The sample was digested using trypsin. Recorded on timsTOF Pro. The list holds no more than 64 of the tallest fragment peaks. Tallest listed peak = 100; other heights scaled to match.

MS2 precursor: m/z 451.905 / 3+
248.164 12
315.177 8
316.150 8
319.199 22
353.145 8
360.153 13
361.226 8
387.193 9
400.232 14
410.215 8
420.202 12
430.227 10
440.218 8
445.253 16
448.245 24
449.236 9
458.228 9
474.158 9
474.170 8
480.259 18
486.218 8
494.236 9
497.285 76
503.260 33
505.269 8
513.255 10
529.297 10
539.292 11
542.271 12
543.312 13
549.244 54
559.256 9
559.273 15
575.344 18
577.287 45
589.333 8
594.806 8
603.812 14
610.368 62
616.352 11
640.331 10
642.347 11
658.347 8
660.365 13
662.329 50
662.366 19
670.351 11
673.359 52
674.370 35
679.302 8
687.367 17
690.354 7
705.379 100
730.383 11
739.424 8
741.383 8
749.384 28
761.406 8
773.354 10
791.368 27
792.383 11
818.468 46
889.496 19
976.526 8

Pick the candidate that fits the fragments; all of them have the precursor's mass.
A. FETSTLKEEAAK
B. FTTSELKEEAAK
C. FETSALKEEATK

Choice C, FETSALKEEATK. Ion types: b and y; matched: 5 for A, 1 for B and 11 for C.

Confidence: 99%
Labelled peaks:
| m/z | ion |
|---|---|
| 248.164 | y2 +TK |
| 319.199 | y3 +A |
| 448.245 | y4 +E |
| 577.287 | y5 +E |
| 705.379 | y6 +K |
| 818.468 | y7 +L |
| 889.496 | y8 +A |
| 445.253 | y8++ |
| 976.526 | y9 +S |
| 539.292 | y10++ +T |
| 603.812 | y11++ +E |
| 430.227 | y4-H2O |
| 559.273 | y5-H2O |
| 687.367 | y6-H2O |
| 480.259 | y9-NH3++ |
| 594.806 | y11-H2O++ |
| 360.153 | b3-H2O |
| 458.228 | int(KEEA) |